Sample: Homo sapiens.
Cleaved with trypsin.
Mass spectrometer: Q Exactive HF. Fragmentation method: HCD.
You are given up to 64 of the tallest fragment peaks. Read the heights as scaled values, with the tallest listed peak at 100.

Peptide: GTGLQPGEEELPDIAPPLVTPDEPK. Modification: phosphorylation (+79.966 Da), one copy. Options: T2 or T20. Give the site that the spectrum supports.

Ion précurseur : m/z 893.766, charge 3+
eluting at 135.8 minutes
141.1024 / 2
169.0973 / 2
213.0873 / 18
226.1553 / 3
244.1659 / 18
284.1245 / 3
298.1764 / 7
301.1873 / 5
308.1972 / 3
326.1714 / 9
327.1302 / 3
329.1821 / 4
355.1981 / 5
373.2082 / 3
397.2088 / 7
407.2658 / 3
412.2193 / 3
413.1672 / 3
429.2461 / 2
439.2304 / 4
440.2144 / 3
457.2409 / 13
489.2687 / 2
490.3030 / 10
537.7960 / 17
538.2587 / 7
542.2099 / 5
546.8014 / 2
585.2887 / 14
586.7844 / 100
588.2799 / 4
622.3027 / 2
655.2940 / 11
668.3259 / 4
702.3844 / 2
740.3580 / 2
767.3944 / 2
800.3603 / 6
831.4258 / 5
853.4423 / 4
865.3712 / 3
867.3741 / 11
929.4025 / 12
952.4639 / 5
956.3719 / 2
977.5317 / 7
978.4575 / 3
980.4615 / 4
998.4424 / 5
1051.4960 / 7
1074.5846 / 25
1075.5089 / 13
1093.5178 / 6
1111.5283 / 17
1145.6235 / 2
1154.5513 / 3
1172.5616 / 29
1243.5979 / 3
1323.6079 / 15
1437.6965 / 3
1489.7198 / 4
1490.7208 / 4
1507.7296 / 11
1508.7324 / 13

It is on T20, making the peptide GTGLQPGEEELPDIAPPLVT[Phospho]PDEPK. y10++ at 586.7844, b11 at 1111.5283 and y10 at 1172.5616: consistent with T20, not with T2.

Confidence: very high, 99%
Marked peaks:
- AP-CO internal, 141.1024
- AP internal, 169.0973
- PD internal, 213.0873
- y2-H2O, 226.1553
- y2, 244.1659
- PGE internal, 284.1245
- a4, 301.1873
- PPL internal, 308.1972
- LPD internal, 326.1714
- b4, 329.1821
- y3-H2O, 355.1981
- y3, 373.2082
- PDIA internal, 397.2088
- PPLV internal, 407.2658
- PGEE internal, 413.1672
- a5, 429.2461
- b5-H2O, 439.2304
- b5-NH3, 440.2144
- b5, 457.2409
- y9-H3PO4++, 489.2687
- y10-H3PO4++, 537.7960
- y9++, 538.2587
- PGEEE internal, 542.2099
- y5, 585.2887
- y10++, 586.7844
- PPLVT[Phospho] internal, 588.2799
- y11++, 622.3027
- PGEEEL internal, 655.2940
- y6-H3PO4, 668.3259
- b8, 740.3580
- y7-H3PO4, 767.3944
- y7, 865.3712
- y9-H3PO4, 977.5317
- y8, 978.4575
- b10, 998.4424
- y10-H3PO4, 1074.5846
- y9, 1075.5089
- b11-H2O, 1093.5178
- b11, 1111.5283
- y11-H3PO4, 1145.6235
- y10-H2O, 1154.5513
- y10, 1172.5616
- y11, 1243.5979
- b13, 1323.6079
- b15-H2O, 1489.7198
- b15-H2O 13C, 1490.7208
- b15, 1507.7296
- b15 13C, 1508.7324